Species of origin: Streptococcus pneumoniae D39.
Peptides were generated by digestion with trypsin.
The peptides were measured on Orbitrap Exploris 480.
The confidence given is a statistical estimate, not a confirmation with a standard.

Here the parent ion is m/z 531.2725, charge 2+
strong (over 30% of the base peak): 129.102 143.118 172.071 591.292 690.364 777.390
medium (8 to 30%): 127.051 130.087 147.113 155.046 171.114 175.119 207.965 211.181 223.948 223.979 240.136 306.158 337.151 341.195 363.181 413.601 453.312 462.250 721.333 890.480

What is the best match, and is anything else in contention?
GNLSVEVMGR (confidence 99%)

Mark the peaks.
155.046 b2-NH3, 172.071 b2, 175.119 y1, 363.181 y3, 462.250 y4, 591.292 y5, 690.364 y6, 777.390 y7, 890.480 y8